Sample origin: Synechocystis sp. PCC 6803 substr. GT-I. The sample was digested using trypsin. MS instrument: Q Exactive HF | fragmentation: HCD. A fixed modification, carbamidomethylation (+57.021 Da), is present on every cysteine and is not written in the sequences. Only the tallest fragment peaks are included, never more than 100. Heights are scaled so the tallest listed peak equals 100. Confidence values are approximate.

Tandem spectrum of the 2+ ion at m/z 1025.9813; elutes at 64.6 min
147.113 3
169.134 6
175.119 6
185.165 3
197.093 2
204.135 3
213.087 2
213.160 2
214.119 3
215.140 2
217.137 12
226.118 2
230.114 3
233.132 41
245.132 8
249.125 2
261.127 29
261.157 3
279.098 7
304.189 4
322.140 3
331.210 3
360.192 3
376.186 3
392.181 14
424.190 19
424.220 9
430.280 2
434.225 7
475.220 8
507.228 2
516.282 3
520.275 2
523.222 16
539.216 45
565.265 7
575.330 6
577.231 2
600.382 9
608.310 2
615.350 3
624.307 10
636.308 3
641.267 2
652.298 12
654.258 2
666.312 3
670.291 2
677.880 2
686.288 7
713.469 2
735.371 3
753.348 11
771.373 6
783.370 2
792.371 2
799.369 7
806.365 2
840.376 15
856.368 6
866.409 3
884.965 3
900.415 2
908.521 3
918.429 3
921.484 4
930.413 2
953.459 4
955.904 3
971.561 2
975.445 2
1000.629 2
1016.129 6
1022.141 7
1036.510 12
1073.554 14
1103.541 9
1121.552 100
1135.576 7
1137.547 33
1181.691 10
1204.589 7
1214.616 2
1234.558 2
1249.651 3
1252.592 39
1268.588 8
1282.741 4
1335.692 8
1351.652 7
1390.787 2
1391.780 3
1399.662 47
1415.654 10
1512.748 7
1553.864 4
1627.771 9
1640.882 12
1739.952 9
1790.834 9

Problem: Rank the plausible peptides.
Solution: M(ox)IYDIFMPALSSTMTEGK (confidence 0.99)

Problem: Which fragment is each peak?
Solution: y1 = 147.113; y2 = 204.135; a2 = 233.132; b2 = 261.127; int. YD = 279.098; b3-CH4SO = 360.192; int. DIF = 376.186; int. IYD = 392.181; b3 = 424.190; y4 = 434.225; b4-CH4SO = 475.220; int. DIFM = 507.228; b4 = 539.216; y5 = 565.265; a5 = 624.307; b5 = 652.298; y6 = 666.312; b6-CH4SO = 735.371; y7 = 753.348; a6 = 771.373; b6 = 799.369; y8 = 840.376; b7-CH4SO = 866.409; b7 = 930.413; y9 = 953.459; y11-H2O = 1103.541; y11 = 1121.552; y12 = 1252.592; y13 = 1399.662; y14 = 1512.748; y15 = 1627.771; y16 = 1790.834

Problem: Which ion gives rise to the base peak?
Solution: The ion at m/z 1121.552 is y11, corresponding to the last 11 residues (PALSSTMTEGK), charge 1+.